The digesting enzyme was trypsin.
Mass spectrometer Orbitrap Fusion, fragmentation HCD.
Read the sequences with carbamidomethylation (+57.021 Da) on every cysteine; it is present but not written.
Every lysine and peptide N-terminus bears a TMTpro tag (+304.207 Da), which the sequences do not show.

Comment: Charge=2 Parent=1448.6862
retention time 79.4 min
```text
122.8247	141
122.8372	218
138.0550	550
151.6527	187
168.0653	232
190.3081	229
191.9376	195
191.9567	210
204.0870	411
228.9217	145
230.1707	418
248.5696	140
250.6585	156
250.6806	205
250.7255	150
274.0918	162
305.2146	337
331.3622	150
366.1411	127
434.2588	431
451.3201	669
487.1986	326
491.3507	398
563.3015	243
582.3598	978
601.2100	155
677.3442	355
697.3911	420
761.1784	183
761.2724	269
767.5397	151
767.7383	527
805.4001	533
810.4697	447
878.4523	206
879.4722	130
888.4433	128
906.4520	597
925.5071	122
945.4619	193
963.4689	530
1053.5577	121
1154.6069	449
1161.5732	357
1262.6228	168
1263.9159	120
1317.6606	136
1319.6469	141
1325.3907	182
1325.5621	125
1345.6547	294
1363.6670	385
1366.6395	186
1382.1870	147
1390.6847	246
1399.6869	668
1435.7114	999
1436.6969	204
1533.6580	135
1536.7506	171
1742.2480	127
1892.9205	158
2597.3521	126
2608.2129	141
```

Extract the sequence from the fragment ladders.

Neutral mass 2895.358 Da (precursor m/z 1448.6862, 2+).

Stepping through the y ions from the C-terminus, beginning from water plus a proton (19.018):
y1 451.3201: +432.3023 = K(+304.21)
y2 582.3598: +131.0397 = M
y3 697.3911: +115.0313 = D
y4 810.4697: +113.0786 = L/I
y5 925.5071: +115.0374 = D
y6 1053.5577: +128.0506 = Q
y7 1154.6069: +101.0492 = T
MH+ - last y ion: 1741.76 = a gap, not read here

Beginning at a proton (1.007), read the b ions from the N-terminus:
b1 434.2588: +433.2515 = E with the terminal +304.21
b2 563.3015: +129.0427 = E
b3 677.3442: +114.0427 = N
b4 805.4001: +128.0559 = Q
b5 906.4520: +101.0519 = T
b6 963.4689: +57.0169 = G
b8 1161.5732: +198.1043 = possibly P + T (order not shown)
b9 1262.6228: +101.0496 = T
b10 1363.6670: +101.0442 = T

Between the cleavages of b 1363.6670 and y 1154.6069, by the precursor mass: 379.10 = a gap, not read here

The steps fix EENQTG(198.1043 Da)TT(379.10 Da)TQDLDMK, where a mass stands for residues that they leave open. Each L may be isoleucine.

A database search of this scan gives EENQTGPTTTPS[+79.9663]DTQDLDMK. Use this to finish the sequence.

The gap of 198.1043 is PT, calculated 198.100.
The gap of 379.10 is PS[+79.9663]D, calculated 379.078.
The whole peptide comes to 2895.334 Da, against 2895.358 measured.

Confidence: 0.98
Peak assignments: 1435.7114 y10-H3PO4, 582.3598 y2, 451.3201 y1, 1399.6869 p-H3PO4 2+, 906.4520 b5, 805.4001 b4, 963.4689 b6, 1154.6069 y7, 810.4697 y4, 434.2588 b1, 697.3911 y3, 1363.6670 b10, 1161.5732 b8, 677.3442 b3, 305.2146 intact tag, 1345.6547 b10-H2O, 563.3015 b2, 878.4523 a5, 945.4619 b6-H2O, 1536.7506 y11-H3PO4, 1262.6228 b9, 1892.9205 y15-H3PO4, 888.4433 b5-H2O, 925.5071 y5, 1053.5577 y6